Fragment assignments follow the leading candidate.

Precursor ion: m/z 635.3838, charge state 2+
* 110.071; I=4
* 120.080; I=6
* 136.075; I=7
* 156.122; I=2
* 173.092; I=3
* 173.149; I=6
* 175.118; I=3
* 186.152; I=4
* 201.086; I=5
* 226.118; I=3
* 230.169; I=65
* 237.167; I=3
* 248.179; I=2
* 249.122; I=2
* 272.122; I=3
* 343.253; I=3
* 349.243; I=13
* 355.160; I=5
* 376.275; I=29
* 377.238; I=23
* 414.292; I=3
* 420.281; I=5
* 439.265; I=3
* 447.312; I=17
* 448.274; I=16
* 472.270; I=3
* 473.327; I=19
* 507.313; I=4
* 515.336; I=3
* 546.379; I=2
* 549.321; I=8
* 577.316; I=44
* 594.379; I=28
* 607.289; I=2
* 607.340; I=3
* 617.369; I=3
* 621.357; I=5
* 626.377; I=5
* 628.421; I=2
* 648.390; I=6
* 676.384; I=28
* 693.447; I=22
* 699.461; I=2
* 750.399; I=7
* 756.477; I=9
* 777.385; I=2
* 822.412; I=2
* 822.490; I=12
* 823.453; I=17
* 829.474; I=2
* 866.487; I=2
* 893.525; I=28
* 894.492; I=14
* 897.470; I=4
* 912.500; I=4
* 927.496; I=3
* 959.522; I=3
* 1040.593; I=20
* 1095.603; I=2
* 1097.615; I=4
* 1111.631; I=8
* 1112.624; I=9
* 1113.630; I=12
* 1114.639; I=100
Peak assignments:
y1 +K[TMT6plex] 376.275
y2 +A 447.312
y3 +F 594.379
y4 +V 693.447
y5 +E 822.490
y6 +A 893.525
b1 +[TMT6plex]-F 377.238
b2 +A 448.274
b3 +E 577.316
b4 +V 676.384
b5 +F 823.453
b6 +A 894.492
a1 349.243
a2 420.281
a3 549.321
a4 648.390
prec-H2O^2 626.377
AE-CO internal 173.092
AE internal 201.086
Imm-F 120.080
cleaved tag 230.169
Interpretation: [TMT6plex]-FAEVFAK[TMT6plex] - very strong
Mods: a TMT 6/10/11-plex tag on the N-terminus and a TMT 6/10/11-plex tag on K7; Molecular formula: C56[13C]8H98N10[15N]2O14; Share of listed intensity explained: 57%; Bond coverage: 6 of 6; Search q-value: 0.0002; Protein match: Alpha-methylacyl-CoA racemase (SLC45A2, A0ABI7Y157); Position in protein: 271-277; Neutral mass: 1268.753 Da; Residues whose order the peaks leave open: none

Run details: Taxon: Felis catus. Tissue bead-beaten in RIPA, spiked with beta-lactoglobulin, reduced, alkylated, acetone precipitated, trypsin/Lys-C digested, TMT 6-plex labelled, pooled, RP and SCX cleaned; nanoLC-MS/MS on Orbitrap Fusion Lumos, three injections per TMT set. The sample: material: kidney cortex. Cleavage enzyme: trypsin. Acquisition instrument: Orbitrap Fusion Lumos.